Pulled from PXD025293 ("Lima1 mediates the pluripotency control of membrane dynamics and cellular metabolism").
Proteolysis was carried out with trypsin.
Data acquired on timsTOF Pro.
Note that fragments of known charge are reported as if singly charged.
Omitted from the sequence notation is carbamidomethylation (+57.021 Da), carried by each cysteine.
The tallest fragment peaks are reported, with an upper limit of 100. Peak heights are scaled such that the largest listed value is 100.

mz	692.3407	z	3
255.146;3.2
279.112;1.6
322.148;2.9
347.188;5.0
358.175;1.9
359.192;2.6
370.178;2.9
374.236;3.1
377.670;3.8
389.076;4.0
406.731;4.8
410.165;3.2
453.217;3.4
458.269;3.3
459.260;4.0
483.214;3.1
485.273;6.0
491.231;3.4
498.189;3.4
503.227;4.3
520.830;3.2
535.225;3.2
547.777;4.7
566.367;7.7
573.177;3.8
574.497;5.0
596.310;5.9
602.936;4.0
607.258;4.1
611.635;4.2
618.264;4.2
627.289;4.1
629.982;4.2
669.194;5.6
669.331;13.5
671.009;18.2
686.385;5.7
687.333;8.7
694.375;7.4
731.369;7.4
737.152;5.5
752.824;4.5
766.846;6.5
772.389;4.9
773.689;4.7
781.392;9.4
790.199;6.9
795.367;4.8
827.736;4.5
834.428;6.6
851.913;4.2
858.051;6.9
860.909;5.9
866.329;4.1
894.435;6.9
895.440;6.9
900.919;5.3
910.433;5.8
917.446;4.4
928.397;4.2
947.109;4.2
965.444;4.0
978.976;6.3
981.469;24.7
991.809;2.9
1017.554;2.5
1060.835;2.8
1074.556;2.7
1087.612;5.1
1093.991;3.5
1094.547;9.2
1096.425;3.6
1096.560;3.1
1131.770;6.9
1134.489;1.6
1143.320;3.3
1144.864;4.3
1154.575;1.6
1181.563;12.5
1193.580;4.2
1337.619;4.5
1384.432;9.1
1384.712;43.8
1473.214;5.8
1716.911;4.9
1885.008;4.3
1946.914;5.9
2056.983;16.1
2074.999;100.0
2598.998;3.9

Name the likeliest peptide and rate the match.
- KQDLYM[Oxidation]WLSNSPHGPSAK: 99%

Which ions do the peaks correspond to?
347.188 (y7^2), 459.260 (y5), 485.273 (b4), 491.231 (b7^2), 547.777 (b8^2), 596.310 (y6), 671.009 (precursor-CH4SO^3), 731.369 (b6-CH4SO), 795.367 (b6), 894.435 (y9), 895.440 (y9 13C), 900.919 (y16-H2O^2), 965.444 (y17-NH3^2), 981.469 (b7), 1094.547 (b8), 1181.563 (b9), 1946.914 (y17), 2074.999 (precursor)